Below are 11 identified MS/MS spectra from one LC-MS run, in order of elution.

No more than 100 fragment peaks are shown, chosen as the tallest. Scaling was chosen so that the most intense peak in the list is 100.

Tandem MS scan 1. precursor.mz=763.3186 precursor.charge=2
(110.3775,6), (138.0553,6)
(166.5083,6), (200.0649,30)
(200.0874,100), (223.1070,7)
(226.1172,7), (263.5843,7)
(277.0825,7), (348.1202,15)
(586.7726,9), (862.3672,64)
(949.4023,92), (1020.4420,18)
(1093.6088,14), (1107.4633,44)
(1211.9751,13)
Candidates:
* AEM(ox)ASASGGGGGSGGGGSR 0.90
Identified fragments: {"277.0825": "EM(ox) internal", "348.1202": "b3", "862.3672": "y12", "949.4023": "y13", "1020.4420": "y14", "1107.4633": "y15"}

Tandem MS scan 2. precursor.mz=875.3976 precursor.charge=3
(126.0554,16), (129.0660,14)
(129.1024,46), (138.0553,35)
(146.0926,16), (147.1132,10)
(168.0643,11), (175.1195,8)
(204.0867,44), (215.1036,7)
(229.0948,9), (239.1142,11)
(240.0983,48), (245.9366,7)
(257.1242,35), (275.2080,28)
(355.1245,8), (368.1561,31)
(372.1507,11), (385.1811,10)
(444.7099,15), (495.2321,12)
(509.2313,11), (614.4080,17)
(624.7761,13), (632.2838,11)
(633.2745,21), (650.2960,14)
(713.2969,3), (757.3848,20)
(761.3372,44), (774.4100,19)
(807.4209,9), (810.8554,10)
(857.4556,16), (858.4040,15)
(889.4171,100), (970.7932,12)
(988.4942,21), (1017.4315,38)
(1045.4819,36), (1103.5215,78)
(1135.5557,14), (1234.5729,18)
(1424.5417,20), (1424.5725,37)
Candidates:
* QQQQHQQQQNNMDVDQQQDKK 0.90
Identified fragments: {"129.1024": "y1-18", "147.1132": "y1", "215.1036": "DV internal", "229.0948": "NN internal", "239.1142": "b2-18", "240.0983": "b2-17", "257.1242": "b2", "275.2080": "y2", "368.1561": "b3-17", "372.1507": "DQQ internal", "385.1811": "b3", "444.7099": "b7-18^2", "495.2321": "b4-18", "509.2313": "b8-17^2", "632.2838": "b5-18", "633.2745": "b5-17", "650.2960": "b5", "757.3848": "y6-17", "761.3372": "b12^2", "774.4100": "y6", "988.4942": "y8", "1017.4315": "b8-17", "1103.5215": "y9", "1234.5729": "y10"}

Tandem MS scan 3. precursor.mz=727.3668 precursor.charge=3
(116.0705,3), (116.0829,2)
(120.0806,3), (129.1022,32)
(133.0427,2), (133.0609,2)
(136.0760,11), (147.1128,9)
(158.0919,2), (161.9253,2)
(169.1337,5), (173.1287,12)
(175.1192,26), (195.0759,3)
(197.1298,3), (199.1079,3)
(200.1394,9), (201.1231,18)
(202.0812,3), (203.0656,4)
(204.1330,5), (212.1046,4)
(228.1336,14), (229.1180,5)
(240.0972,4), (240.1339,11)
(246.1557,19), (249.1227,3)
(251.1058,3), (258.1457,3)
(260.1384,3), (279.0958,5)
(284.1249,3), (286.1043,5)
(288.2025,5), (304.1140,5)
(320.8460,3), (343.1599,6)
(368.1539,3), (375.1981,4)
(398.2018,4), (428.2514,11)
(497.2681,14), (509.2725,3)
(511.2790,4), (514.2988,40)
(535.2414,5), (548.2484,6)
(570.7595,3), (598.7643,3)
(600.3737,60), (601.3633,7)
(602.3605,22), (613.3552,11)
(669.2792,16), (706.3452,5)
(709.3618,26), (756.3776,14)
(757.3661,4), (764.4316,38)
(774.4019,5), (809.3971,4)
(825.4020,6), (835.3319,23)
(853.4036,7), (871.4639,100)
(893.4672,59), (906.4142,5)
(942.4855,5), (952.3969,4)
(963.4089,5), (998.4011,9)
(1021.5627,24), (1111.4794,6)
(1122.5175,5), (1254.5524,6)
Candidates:
* KEGLPADGGVGDAAAPGDGKLER 0.90
Identified fragments: {"158.0919": "y1-17", "175.1192": "y1", "240.1339": "b2-18", "258.1457": "b2", "284.1249": "PAD internal", "343.1599": "VGDA internal", "428.2514": "b4", "602.3605": "y5", "774.4019": "y7", "825.4020": "b9", "871.4639": "y8", "942.4855": "y9"}

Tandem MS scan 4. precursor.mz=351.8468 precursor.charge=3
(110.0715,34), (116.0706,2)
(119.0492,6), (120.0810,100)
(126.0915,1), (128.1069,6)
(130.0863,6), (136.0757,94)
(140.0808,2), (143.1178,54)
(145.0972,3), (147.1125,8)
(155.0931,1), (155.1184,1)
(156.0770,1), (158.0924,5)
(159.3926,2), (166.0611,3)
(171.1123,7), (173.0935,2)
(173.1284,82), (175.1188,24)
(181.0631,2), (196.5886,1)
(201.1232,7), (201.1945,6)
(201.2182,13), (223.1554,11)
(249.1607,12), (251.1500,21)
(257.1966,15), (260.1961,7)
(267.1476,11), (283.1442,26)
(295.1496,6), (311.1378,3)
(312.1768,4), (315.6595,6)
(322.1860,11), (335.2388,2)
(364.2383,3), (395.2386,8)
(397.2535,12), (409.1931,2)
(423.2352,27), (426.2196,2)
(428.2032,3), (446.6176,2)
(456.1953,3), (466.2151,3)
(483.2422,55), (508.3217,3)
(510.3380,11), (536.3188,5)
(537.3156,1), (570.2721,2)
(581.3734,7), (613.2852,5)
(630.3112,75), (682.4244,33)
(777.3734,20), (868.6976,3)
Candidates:
* IYFFGNHR 0.99
Identified fragments: {"110.0715": "immonium H", "120.0810": "immonium F", "136.0757": "immonium Y", "158.0924": "y1-17", "175.1188": "y1", "249.1607": "a2", "283.1442": "YF-28 internal", "295.1496": "y2-17", "311.1378": "YF internal", "312.1768": "y2", "315.6595": "y5^2", "409.1931": "y3-17", "426.2196": "y3", "456.1953": "FGNH internal", "466.2151": "y4-17", "483.2422": "y4", "613.2852": "y5-17", "630.3112": "y5", "777.3734": "y6"}
Probable second peptide in the scan: SLGITALHIK [z=3] - y1 147.1125, b2 201.1232, y2 260.1961, y3 397.2535, y4 510.3380, y5 581.3734, y6 682.4244

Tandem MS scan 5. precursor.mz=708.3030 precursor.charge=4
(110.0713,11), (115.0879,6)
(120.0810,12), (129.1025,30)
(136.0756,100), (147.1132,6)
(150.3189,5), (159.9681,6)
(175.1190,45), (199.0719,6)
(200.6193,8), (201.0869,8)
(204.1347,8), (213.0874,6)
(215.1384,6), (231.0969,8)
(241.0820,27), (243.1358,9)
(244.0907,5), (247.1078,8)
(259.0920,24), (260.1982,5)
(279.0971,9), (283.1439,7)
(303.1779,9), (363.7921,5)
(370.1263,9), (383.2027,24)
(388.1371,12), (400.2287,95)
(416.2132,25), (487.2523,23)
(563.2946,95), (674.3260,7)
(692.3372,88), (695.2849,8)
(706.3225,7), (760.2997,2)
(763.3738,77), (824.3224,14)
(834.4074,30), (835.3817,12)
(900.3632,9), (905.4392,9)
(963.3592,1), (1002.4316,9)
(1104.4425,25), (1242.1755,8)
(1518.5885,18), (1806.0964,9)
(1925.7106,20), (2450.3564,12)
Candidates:
* KKEGADDEEEEEEEYDAAAEYPQR 0.99
Identified fragments: {"129.1025": "b2^2", "136.0756": "immonium Y", "175.1190": "y1", "200.6193": "y3^2", "201.0869": "AE internal", "231.0969": "EE-28 internal", "241.0820": "EE-18 internal", "244.0907": "GAD internal", "259.0920": "EE internal", "279.0971": "YD internal", "303.1779": "y2", "370.1263": "EEE-18 internal", "383.2027": "y3-17", "388.1371": "EEE internal", "400.2287": "y3", "563.2946": "y4", "674.3260": "y5-18", "692.3372": "y5", "695.2849": "b12^2", "763.3738": "y6", "824.3224": "b14^2", "834.4074": "y7", "905.4392": "y8", "963.3592": "b16^2", "1002.4316": "b9", "1518.5885": "b13", "1925.7106": "b16"}

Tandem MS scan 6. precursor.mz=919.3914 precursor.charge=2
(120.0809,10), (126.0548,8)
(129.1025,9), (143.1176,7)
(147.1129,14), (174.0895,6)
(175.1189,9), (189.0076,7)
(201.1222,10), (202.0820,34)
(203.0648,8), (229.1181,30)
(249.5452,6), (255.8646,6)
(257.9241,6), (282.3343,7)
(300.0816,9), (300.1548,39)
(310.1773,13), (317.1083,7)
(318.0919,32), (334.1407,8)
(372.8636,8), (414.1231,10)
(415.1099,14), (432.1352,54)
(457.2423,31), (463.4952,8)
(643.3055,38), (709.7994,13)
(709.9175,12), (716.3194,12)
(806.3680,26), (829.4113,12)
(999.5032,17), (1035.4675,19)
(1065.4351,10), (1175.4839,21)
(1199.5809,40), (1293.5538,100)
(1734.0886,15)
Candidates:
* NSDDITQEEYGEFYK 0.99
Identified fragments: {"120.0809": "immonium F", "129.1025": "y1-18", "147.1129": "y1", "174.0895": "a2", "201.1222": "DI-28 internal", "202.0820": "b2", "203.0648": "SD internal", "229.1181": "DI internal", "300.0816": "b3-17", "310.1773": "y2", "317.1083": "b3", "318.0919": "SDD internal", "334.1407": "GEF internal", "414.1231": "b4-18", "415.1099": "b4-17", "432.1352": "b4", "457.2423": "y3", "643.3055": "y5", "806.3680": "y6", "1175.4839": "y9-17", "1293.5538": "y10"}

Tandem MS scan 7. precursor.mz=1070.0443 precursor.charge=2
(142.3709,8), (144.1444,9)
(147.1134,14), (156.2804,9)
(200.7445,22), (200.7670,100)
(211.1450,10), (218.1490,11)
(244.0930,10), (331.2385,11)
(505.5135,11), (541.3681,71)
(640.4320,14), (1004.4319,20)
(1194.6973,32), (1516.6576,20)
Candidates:
* AVNEEGESEPLQTDVPIIAK 0.90
Identified fragments: {"147.1134": "y1", "211.1450": "PL internal", "218.1490": "y2", "244.0930": "NE internal", "331.2385": "y3", "541.3681": "y5", "640.4320": "y6", "1194.6973": "y11"}

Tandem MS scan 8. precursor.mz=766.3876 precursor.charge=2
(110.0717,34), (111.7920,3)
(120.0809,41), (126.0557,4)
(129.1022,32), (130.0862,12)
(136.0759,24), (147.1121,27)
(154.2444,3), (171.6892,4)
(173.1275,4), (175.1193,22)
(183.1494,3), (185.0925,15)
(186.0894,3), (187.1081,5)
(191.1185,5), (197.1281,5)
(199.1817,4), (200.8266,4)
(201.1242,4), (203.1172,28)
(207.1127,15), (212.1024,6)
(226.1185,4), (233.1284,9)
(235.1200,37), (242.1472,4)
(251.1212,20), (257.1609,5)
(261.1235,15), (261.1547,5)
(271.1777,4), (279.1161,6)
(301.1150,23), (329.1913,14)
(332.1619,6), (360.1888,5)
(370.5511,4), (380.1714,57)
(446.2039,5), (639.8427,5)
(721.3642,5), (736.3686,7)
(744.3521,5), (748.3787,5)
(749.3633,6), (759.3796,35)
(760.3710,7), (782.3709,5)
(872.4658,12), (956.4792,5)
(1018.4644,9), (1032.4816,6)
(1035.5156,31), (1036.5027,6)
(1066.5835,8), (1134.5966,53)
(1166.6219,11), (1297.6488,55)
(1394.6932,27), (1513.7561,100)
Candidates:
* HPYVYLPFGEGPR 0.99
Identified fragments: {"110.0717": "immonium H", "120.0809": "immonium F", "136.0759": "immonium Y", "175.1193": "y1", "233.1284": "PY-28 internal", "235.1200": "b2", "261.1235": "PY internal", "329.1913": "y3", "380.1714": "b3-18", "759.3796": "y7", "872.4658": "y8", "1035.5156": "y9", "1134.5966": "y10", "1297.6488": "y11", "1394.6932": "y12"}

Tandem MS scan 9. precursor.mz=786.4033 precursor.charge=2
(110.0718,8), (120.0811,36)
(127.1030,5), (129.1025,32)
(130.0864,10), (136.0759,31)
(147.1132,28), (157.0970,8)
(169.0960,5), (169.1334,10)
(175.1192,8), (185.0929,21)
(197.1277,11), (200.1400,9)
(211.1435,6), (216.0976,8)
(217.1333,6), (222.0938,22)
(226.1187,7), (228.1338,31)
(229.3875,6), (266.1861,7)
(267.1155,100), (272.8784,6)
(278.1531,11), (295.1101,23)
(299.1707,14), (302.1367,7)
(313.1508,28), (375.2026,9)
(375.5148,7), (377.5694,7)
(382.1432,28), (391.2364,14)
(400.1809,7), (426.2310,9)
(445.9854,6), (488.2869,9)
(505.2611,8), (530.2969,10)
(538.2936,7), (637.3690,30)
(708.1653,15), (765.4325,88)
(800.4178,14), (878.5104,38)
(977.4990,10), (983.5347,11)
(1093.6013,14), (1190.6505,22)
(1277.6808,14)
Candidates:
* MYSPSQIGAFVLMK 0.99
Identified fragments: {"120.0811": "immonium F", "129.1025": "y1-18", "130.0864": "y1-17", "136.0759": "immonium Y", "147.1132": "y1", "157.0970": "SP-28 internal", "185.0929": "SP internal", "216.0976": "SQ internal", "267.1155": "a2", "278.1531": "y2", "295.1101": "b2", "299.1707": "QIG internal", "313.1508": "PSQ internal", "375.2026": "GAFV internal", "382.1432": "b3", "391.2364": "y3", "400.1809": "SPSQ internal", "426.2310": "PSQI internal", "538.2936": "y10-18^2", "637.3690": "y5", "765.4325": "y7", "878.5104": "y8", "1093.6013": "y10", "1190.6505": "y11", "1277.6808": "y12"}

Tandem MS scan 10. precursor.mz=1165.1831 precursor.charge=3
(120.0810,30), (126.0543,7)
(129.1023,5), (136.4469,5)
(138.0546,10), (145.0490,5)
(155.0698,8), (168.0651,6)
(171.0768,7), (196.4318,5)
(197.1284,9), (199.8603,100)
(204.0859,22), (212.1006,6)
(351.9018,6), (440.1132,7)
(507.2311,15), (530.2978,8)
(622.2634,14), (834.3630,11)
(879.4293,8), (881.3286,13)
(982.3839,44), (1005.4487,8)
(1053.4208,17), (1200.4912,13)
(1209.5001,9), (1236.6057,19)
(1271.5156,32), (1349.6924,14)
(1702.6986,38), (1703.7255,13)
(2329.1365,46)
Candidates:
* QTFPGHESDINAVTFFPNGYAFATGSDDATC(cam)R 0.90
Identified fragments: {"120.0810": "immonium F", "212.1006": "b2-18", "507.2311": "y4", "622.2634": "y5", "881.3286": "y8", "982.3839": "y9", "1053.4208": "y10", "1200.4912": "y11", "1209.5001": "b11-17", "1271.5156": "y12", "1702.6986": "y16"}

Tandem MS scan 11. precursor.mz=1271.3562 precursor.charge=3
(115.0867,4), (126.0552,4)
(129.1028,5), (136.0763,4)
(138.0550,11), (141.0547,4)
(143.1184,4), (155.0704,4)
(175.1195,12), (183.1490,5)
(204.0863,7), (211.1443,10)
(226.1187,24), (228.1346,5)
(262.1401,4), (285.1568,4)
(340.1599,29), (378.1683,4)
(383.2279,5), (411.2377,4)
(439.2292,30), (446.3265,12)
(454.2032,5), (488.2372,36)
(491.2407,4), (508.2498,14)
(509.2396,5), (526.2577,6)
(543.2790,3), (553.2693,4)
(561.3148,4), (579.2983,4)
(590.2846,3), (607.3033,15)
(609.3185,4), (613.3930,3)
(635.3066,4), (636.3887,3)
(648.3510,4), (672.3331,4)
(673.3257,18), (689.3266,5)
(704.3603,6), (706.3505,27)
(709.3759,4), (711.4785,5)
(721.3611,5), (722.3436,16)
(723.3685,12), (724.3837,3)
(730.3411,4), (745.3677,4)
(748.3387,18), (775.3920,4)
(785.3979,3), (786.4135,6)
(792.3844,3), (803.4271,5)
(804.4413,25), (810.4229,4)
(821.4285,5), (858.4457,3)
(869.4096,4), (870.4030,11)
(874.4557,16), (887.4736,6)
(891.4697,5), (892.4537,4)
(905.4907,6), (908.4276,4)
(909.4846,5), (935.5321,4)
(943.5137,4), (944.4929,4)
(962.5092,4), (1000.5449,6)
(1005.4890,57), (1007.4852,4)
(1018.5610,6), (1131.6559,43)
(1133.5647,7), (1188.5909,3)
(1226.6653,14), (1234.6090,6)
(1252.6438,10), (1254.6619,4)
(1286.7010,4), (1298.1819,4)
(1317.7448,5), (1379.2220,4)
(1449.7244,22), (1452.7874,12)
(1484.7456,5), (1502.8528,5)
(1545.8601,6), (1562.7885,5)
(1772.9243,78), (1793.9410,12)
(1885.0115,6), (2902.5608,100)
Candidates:
* GLNPQNVSVPVIGGHSGVTIIPLISQTKPSVSFPEDK 0.90
Identified fragments: {"129.1028": "y1-18", "143.1184": "a2", "228.1346": "IGG internal", "262.1401": "y2", "285.1568": "b3", "340.1599": "NPQ internal", "383.2279": "VSVP internal", "439.2292": "PQNV internal", "454.2032": "NPQN internal", "488.2372": "y4", "561.3148": "PVIGGH internal", "635.3066": "y5", "673.3257": "y12-17^2", "706.3505": "b7-17", "722.3436": "y6", "723.3685": "b7", "792.3844": "b8-18", "810.4229": "b8", "891.4697": "b9-18", "892.4537": "b9-17", "908.4276": "y8", "909.4846": "b9", "943.5137": "y17^2", "1005.4890": "y9", "1133.5647": "y10", "1234.6090": "y11", "1449.7244": "y13", "1452.7874": "b15-17", "1545.8601": "b31^2", "1562.7885": "y14", "1772.9243": "y16"}

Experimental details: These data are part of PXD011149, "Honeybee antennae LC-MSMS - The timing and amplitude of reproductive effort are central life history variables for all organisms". Organism(s): Apis mellifera. Proteins were digested with trypsin. MS used: Q Exactive.